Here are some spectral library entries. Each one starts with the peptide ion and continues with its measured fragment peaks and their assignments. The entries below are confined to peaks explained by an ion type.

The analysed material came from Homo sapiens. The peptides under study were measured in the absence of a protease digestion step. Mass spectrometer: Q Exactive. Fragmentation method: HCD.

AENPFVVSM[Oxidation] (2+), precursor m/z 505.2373
70.066 14 immonium P
72.082 39 immonium V
84.045 6 immonium E-H2O
87.056 13 immonium N
102.055 17 immonium E
120.081 23 immonium F
166.053 68 y1+
173.092 51 a2+
189.087 23 y2-CH4SO+
201.087 70 b2+
217.134 8 int. PF-CO
235.075 14 y2-H2O+
244.093 4 int. EN
245.128 15 int. PF
253.085 100 y2+
297.122 4 b3-H2O+
315.130 13 b3+
334.143 6 y3-H2O+
344.197 25 int. PFV
352.153 26 y3+
359.172 10 int. NPF
443.264 10 int. PFVV
451.224 7 y4+
458.241 8 int. NPFV
559.253 5 b5+
641.293 8 b6-NH3+
658.318 8 b6+
695.340 5 y6+
Match probability: 0.99

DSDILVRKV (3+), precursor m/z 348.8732
84.081 9 immonium K-NH3
86.097 100 immonium L/I
88.040 58 a1+
118.086 4 y1+
175.071 41 a2+
185.056 9 b2-H2O+
201.123 50 int. DI-CO
203.066 16 b2+
229.118 15 int. DI
251.179 9 y4++
300.082 4 b3-H2O+
307.721 41 y5++
316.150 4 int. SDI
364.263 28 y6++
384.269 4 y3-H2O+
402.283 12 y3+
421.777 17 y7++
465.292 14 y8++
497.356 5 int. LVRK
501.351 42 y4+
614.435 60 y5+
727.515 6 y6+
Match probability: 0.99